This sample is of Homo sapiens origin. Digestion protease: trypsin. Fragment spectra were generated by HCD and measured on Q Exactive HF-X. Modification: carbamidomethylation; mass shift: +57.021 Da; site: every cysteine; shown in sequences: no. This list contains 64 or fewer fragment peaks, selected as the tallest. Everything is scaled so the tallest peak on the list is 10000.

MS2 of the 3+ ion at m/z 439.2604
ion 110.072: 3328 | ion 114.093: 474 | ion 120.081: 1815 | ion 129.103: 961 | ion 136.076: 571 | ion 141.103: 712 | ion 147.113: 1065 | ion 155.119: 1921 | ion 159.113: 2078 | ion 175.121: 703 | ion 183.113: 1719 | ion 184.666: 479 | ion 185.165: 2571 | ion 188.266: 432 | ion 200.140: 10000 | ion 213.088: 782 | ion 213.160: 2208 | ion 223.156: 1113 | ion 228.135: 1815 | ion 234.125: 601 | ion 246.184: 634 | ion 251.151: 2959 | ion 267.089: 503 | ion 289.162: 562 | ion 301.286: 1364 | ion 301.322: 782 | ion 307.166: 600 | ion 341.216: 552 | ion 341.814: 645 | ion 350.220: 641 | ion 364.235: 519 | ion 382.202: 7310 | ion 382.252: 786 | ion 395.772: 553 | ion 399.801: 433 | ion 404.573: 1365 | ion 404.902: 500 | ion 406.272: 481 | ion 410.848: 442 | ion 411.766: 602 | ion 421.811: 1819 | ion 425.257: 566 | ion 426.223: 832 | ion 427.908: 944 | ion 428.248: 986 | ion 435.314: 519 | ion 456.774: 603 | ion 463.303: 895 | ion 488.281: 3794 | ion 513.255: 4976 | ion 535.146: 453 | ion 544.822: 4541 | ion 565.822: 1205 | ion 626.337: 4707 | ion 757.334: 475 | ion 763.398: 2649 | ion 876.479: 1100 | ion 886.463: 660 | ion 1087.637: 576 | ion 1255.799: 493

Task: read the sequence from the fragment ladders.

With m/z 439.2604 and charge 3+, the precursor has a neutral mass of 1314.759 Da.

y fragments, read from the C-terminus, starting with one water and one proton (19.018):
y1 175.121: +156.103 = R
y2 289.162: +114.041 = N
y3 426.223: +137.061 = H
y4 513.255: +87.032 = S
y5 626.337: +113.082 = L/I
y6 763.398: +137.061 = H
y7 876.479: +113.081 = L/I
Step from the last y ion to MH+: 439.29 = an unread stretch

b ladder as read from the N-terminus, with a proton (1.007) as the base:
b2 228.135: +227.128 = possibly A + R, or L/I + N, or Q + V
b3 341.216: +113.081 = L/I

From b 341.216, y 876.479 and the neutral mass: 99.08 = V

That gives <227.128>LVLHLSHNR; these steps do not settle the rest. Read L as L or I.

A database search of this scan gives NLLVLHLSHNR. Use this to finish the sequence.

227.128 Da is NL, whose residues add up to 227.127.
Calculated mass 1314.752 Da; observed 1314.759 Da.

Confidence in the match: 0.99
Assignments: y(1) (175.12), y(2) (289.16), y(3) (426.22), y(4) (513.26), y(5) (626.34), y(6) (763.40), y(6)²⁺ (382.20), y(7) (876.48), y(8)²⁺ (488.28), y(9)²⁺ (544.82), b(2) (228.14), b(3) (341.22), a(2) (200.14), int LV-CO (185.17), int LV (213.16), int LH-CO (223.16), int LH (251.15), int VLH (350.22), int LHL (364.24), int LVLH (463.30), H immonium (110.07)